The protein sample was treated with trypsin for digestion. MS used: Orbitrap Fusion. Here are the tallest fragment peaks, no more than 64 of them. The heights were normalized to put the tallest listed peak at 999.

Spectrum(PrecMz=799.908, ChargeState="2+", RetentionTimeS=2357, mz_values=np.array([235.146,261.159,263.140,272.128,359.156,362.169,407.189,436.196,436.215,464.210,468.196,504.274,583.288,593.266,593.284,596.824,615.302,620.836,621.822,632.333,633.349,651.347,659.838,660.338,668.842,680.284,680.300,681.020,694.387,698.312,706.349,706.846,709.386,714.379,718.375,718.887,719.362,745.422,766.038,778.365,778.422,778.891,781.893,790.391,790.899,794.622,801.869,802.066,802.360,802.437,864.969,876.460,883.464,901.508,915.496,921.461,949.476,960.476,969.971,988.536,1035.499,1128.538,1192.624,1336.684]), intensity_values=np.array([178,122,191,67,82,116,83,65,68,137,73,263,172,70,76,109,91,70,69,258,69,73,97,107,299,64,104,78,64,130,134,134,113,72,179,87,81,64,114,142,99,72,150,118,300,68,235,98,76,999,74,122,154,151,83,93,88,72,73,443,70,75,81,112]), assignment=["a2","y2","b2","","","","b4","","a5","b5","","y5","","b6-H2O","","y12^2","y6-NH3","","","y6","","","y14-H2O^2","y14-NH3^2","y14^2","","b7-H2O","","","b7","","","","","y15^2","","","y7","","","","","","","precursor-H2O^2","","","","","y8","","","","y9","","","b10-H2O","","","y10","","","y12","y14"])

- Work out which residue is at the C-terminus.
  Lysine, K.

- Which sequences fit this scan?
  YVGSGFSVGLQGSVNK
Posterior probability: 99%
Other contenders: nothing close

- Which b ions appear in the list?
  b2, b4, b5 and b7.

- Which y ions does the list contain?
  y2, y5, y6, y7, y8, y9, y10, y12, y14 and y15.